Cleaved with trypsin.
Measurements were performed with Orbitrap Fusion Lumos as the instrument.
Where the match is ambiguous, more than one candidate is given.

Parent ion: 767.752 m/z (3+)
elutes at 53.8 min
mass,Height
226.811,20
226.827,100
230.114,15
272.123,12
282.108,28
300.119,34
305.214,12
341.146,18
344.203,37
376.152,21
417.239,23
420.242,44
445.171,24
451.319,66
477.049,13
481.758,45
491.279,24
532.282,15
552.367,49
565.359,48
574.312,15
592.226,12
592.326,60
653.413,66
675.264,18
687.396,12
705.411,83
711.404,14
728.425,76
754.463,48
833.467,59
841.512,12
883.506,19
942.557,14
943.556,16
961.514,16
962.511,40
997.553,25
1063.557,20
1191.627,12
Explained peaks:
y1 451.319
y2 552.367
y3 653.413
y4 754.463
y5 883.506
y6 997.553
b1 420.242
b2 491.279
b3 592.326
b4 705.411
b5 833.467
b6 962.511
b7 1063.557
b8 1191.627
b3-H2O 574.312
b4-H2O 687.396
internal-TQ 230.114
intact tag 305.214
Proposed sequence: [TMTpro]-N[Deamidated]ATLQETQINETTTK[TMTpro]
Match confidence: confident
Other possibilities: none
Elemental formula: C85[13C]14H167N21[15N]4O36 | Calculated monoisotopic mass: 2300.2357 Da | Bond coverage: 14 of 14 | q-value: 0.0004 | From protein: Phenylalanine--tRNA ligase beta subunit (pheT, Q6MMJ1) | Organism: Bdellovibrio bacteriovorus | Observed mass: 2300.234 Da